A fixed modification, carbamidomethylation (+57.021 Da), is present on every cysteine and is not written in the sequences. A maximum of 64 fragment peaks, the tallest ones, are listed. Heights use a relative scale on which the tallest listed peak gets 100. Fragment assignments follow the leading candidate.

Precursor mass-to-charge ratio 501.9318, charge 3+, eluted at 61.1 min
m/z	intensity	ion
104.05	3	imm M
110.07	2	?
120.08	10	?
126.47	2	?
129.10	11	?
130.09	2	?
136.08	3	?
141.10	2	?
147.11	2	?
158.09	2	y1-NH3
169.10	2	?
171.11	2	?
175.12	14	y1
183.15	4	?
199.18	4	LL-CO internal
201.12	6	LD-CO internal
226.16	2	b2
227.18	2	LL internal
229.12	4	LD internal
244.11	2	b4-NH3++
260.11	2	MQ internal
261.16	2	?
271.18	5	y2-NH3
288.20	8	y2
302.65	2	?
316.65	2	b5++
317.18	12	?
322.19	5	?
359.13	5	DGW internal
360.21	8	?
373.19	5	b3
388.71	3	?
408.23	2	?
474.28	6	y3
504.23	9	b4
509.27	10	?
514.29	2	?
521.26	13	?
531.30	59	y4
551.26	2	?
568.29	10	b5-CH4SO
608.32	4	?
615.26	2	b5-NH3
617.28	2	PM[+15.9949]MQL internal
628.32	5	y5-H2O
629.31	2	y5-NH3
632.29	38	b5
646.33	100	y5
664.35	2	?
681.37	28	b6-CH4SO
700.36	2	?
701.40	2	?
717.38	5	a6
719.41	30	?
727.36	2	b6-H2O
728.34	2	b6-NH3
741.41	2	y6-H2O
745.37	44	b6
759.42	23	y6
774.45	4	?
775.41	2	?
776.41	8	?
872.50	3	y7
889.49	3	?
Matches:
* KPM[+15.9949]MQLLDGWLR (prob. 70%)
* KPMM[+15.9949]QLLDGWLR (prob. 30%)
Protein's organism: Sordaria macrospora
Precursor neutral mass: 1502.774 Da

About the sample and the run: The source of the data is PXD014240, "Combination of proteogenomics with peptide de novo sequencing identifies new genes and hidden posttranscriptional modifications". Sample origin: Sordaria macrospora. Experimental condition: strain: R19027 (wild type); genotype: wild type; genome: PRJNA391581; material: mycelium; time: 7 days; medium: BMM liquid medium; method: trypsin digestion, pH 8. The peptides come from proteins digested with trypsin.